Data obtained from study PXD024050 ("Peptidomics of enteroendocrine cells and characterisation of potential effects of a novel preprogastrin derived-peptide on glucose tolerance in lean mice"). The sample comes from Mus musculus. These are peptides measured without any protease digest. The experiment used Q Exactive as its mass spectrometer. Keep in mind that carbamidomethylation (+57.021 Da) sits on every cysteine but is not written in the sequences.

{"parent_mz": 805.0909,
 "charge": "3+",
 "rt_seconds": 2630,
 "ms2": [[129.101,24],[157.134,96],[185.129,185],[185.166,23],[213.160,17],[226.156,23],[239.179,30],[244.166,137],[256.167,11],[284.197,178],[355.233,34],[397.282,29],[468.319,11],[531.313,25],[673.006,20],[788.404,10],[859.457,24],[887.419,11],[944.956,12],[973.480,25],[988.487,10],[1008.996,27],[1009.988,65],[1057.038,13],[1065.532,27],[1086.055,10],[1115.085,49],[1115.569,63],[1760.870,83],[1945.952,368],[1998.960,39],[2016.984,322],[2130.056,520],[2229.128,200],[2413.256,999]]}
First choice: ALVLAGQSQGKEDKEAQESSLPK (0.99)
PTMs: none; Theoretical neutral mass: 2412.2496 Da; Intensity explained: 93%; Bonds covered: 11 of 22; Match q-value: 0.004; Organism: Mus musculus; Observed mass: 2412.251 Da; Order not fixed by the main ion series: A1-L2, S8-K14, Q17-E18, S19-L21, P22-K23
Marked peaks: y1-H2O (129.101), a2 (157.134), b2 (185.129), LV-CO internal (185.166), LV internal (213.160), y2-H2O (226.156), y2 (244.166), b3 (284.197), b4 (397.282), b5 (468.319), y5 (531.313), y7 (788.404), y8 (859.457), y17^2+ (944.956), y18^2+ (973.480), y9 (988.487), y19^2+ (1008.996), y20-NH3^2+ (1057.038), y20^2+ (1065.532), y21^2+ (1115.085), y16 (1760.870), y18 (1945.952), y19-H2O (1998.960), y19 (2016.984), y20 (2130.056), y21 (2229.128), p (2413.256)